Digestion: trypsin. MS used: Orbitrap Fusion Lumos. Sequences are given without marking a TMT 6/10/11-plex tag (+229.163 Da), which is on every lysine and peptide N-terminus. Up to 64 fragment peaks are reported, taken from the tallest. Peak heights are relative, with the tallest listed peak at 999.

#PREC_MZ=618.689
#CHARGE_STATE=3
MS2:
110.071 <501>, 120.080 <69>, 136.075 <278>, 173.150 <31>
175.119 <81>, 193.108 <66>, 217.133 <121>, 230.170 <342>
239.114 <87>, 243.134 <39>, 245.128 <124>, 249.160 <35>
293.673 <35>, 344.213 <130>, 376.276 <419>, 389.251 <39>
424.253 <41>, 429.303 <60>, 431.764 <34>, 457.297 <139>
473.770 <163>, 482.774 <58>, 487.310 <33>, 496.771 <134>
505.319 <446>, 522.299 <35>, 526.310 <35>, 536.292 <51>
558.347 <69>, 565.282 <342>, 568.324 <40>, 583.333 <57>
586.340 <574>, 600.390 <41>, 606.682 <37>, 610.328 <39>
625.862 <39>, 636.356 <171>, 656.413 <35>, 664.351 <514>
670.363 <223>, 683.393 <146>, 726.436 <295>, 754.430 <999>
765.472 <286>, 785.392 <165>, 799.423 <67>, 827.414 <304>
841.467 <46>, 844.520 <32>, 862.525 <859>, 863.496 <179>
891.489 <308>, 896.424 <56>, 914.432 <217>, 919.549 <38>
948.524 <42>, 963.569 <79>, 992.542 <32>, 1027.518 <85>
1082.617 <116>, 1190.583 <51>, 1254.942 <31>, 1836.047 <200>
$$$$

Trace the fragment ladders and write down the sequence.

The neutral mass calculated from the precursor m/z 618.689 and charge 3+ is 1853.045 Da.

y series (read from the C-terminus; start 19.018, water plus a proton):
y1 376.276: +357.258 = K(+229.16)
y2 505.319: +129.043 = E
y4 765.472: +260.153 = a gap consistent with F + L/I
y5 862.525: +97.053 = P
y6 963.569: +101.044 = T
The gap from the last y ion to the whole peptide (MH+) is 890.48, which corresponds to an open gap

b ions: N-terminus first, starting mass one proton (1.007):
b1 344.213: +343.206 = N with the terminal +229.16
b2 457.297: +113.084 = L/I
b3 586.340: +129.043 = E
b4 683.393: +97.053 = P
b5 754.430: +71.037 = A
b6 891.489: +137.059 = H
b7 992.542: +101.053 = T

Combined: NLEPAHTP[260.153]EK. These steps give only the mass of each gap. Each L may be isoleucine.

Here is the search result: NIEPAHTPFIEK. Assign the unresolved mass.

260.153: FI, 260.152 by calculation
Total: 1853.045 Da calculated, 1853.045 Da from the precursor.

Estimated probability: 99%
Annotated peaks:
- 110.071: immonium H
- 120.080: immonium F
- 217.133: internal-PF-CO
- 230.170: cleaved tag
- 239.114: internal-HT
- 243.134: internal-IE
- 245.128: internal-PF
- 344.213: b1
- 376.276: y1
- 429.303: a2
- 431.764: y5^2+
- 457.297: b2
- 487.310: y2-H2O
- 496.771: b7^2+
- 505.319: y2
- 536.292: b8-H2O^2+
- 558.347: a3
- 568.324: b3-H2O
- 586.340: b3
- 600.390: y3-H2O
- 625.862: y9-H2O^2+
- 683.393: b4
- 726.436: a5
- 754.430: b5
- 765.472: y4
- 844.520: y5-H2O
- 862.525: y5
- 863.496: a6
- 891.489: b6
- 963.569: y6
- 992.542: b7
- 1082.617: y7-H2O